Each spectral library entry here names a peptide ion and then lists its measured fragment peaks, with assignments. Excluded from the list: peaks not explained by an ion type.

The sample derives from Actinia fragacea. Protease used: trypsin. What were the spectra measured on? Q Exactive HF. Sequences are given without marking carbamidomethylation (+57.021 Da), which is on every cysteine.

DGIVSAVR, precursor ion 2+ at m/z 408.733
131.081 8 int. SA-CO
143.117 8 int. GI-CO
145.060 3 a2
158.092 2 y1-NH3
159.076 6 int. SA
171.112 3 int. GI
173.055 6 b2
175.118 17 y1
187.106 2 int. VS
257.160 6 y2-NH3
258.144 15 a3
266.165 2 y5(2+)
274.186 2 y2
286.140 14 b3
345.223 6 y3
415.228 2 y4-NH3
432.254 53 y4
513.313 4 y5-H2O
531.323 100 y5
644.405 2 y6
Reliability: 99%

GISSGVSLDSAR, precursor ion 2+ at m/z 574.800
143.117 100 a2
147.076 10 int. SS-CO
157.060 7 int. SS-H2O
158.091 6 y1-NH3
159.076 5 int. SA
171.112 44 b2
173.128 7 int. IS-CO
175.070 8 int. SS
175.118 34 y1
201.123 7 int. IS
214.081 12 int. SSG-H2O
232.091 7 int. SSG
240.133 10 b3-H2O
258.143 14 b3
327.164 4 b4-H2O
331.159 5 int. SSGV
333.187 26 y3
384.185 4 b5-H2O
448.212 17 y4
561.296 12 y5
648.327 84 y6
747.395 19 y7
804.417 47 y8
891.448 35 y9
960.468 4 y10-H2O
978.480 71 y10
Reliability: 99%

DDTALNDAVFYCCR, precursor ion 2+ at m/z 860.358
120.080 11 F immonium
136.075 17 Y immonium
175.118 16 y1
187.070 8 int. DA
231.060 10 b2
314.097 56 b3-H2O
332.107 38 b3
385.134 42 b4-H2O
403.144 21 b4
495.175 30 y3
516.229 14 b5
641.213 9 y4-NH3
658.241 53 y4
728.269 7 b7-NH3
805.307 100 y5
904.376 40 y6
975.410 45 y7
1090.436 32 y8
1204.481 83 y9
1317.565 41 y10
Reliability: 99%

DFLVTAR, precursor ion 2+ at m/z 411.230
112.087 1 R-NH3 immonium
120.080 38 F immonium
145.096 1 int. TA-CO
158.092 4 y1-NH3
173.091 3 int. TA
173.128 1 int. VT-CO
175.118 17 y1
183.112 2 int. VT-H2O
185.164 7 int. LV-CO
201.122 3 int. VT
213.159 3 int. LV
229.129 5 y2-NH3
235.107 100 a2
245.091 3 b2-H2O
246.155 4 y2
263.101 32 b2
314.206 1 int. LVT
330.176 7 y3-NH3
347.202 30 y3
376.184 4 b3
428.260 2 y4-H2O
429.242 3 y4-NH3
446.270 62 y4
541.342 1 y5-H2O
542.326 1 y5-NH3
559.353 67 y5
Reliability: 99%

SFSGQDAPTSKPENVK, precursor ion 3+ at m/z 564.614
101.071 13 Q immonium
102.055 6 E immonium
120.080 24 F immonium
129.102 25 y1-H2O
130.086 13 y1-NH3
145.060 6 int. SG
147.112 22 y1
159.076 5 int. DA-CO
186.086 4 int. GQ
187.070 4 int. DA
189.086 3 int. TS
199.107 4 int. PT
207.112 100 a2
216.133 4 int. SK
235.107 18 b2
244.092 6 int. QD
246.180 4 y2
273.118 5 int. SGQ
301.112 6 int. GQD
388.144 6 int. SGQD
414.232 5 int. PTSK
440.211 4 int. PENV
500.274 14 y9(2+)
535.793 8 y10(2+)
586.315 24 y5
593.306 4 y11(2+)
648.824 5 y12-NH3(2+)
685.844 4 y13(2+)
729.359 10 y14(2+)
801.442 5 y7
902.486 5 y8
999.541 28 y9
1070.584 4 y10
Reliability: 99%